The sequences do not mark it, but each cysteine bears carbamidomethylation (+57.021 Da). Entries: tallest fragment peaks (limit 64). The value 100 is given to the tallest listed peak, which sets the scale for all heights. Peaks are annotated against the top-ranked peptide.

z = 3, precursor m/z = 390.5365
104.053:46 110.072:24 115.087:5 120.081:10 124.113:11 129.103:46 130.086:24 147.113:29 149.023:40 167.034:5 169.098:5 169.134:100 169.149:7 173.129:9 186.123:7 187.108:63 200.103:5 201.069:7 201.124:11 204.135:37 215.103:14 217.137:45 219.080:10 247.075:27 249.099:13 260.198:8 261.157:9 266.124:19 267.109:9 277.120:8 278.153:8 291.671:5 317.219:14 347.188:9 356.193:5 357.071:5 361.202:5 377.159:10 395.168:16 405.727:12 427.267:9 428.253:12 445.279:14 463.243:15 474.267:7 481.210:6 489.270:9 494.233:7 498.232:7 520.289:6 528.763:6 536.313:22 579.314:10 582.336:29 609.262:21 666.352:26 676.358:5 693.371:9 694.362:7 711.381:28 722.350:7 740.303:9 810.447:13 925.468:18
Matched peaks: 104.053 immonium M, 110.072 immonium H, 129.103 y1-H2O, 130.086 y1-NH3, 147.113 y1, 186.123 y2-H2O, 187.108 y2-NH3, 204.135 y2, 215.103 int(DV), 217.137 a2, 219.080 int(MD-CO), 247.075 int(MD), 249.099 int(EH-H2O), 266.124 int(HQ), 267.109 int(EH), 291.671 y5^2+, 317.219 y3, 347.188 y6-H2O^2+, 356.193 y6^2+, 377.159 int(EHQ-H2O), 395.168 int(EHQ), 405.727 y7^2+, 427.267 y4-H2O, 428.253 y4-NH3, 445.279 y4, 463.243 y8^2+, 494.233 int(VEHQ), 528.763 y9^2+, 582.336 y5, 693.371 y6-H2O, 711.381 y6, 810.447 y7, 925.468 y8
Top hit: LMDVEHQIGK
Match confidence: firm
Alternatives: -
Modifications: none
Formula: C50H84N14O16S
Monoisotopic mass: 1168.5910 Da
Error: -2.9 ppm
Explained intensity: 62%
Bonds covered: 9 of 9
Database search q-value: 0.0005
Precursor neutral mass: 1168.588 Da

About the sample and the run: For digestion, trypsin was used. Instrument and fragmentation method: Q Exactive, HCD.